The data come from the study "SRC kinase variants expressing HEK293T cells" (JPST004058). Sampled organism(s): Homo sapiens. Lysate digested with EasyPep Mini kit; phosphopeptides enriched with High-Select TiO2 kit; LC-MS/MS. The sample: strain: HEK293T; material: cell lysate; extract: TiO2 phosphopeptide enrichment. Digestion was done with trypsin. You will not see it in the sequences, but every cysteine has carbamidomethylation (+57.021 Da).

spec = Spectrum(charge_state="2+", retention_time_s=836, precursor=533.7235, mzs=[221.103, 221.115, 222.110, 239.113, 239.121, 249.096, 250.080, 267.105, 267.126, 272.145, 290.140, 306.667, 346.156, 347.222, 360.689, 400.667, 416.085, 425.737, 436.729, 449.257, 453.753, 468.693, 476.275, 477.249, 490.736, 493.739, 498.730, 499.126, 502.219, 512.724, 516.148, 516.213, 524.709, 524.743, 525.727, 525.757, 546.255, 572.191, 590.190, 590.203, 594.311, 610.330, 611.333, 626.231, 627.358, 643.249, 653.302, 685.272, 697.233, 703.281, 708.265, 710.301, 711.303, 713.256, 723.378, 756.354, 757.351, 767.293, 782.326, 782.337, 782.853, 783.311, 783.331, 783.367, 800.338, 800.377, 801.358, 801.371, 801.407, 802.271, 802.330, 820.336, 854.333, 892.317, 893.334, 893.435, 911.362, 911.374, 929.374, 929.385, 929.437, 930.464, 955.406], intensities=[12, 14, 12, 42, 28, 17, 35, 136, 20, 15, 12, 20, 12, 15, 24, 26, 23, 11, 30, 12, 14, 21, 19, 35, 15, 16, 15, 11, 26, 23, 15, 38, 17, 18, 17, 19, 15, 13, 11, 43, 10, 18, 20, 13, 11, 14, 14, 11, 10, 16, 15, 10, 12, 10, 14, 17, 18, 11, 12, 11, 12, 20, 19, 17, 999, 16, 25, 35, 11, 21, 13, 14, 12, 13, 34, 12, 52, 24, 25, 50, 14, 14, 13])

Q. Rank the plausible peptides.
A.
1. HEPIGY(+79.97)DR (confidence 0.99)

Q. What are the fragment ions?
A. 590.203 y4; 703.281 y5; 800.338 y6; 400.667 y6²⁺; 929.374 y7; 267.105 b2; 477.249 b4; 892.317 b7; 516.148 y3-NH3; 572.191 y4-H2O; 685.272 y5-H2O; 782.326 y6-H2O; 783.311 y6-NH3; 911.362 y7-H2O; 249.096 b2-H2O; 346.156 b3-H2O; 239.113 a2; 524.709 prec-H2O²⁺; 416.085 GY(+79.97)D internal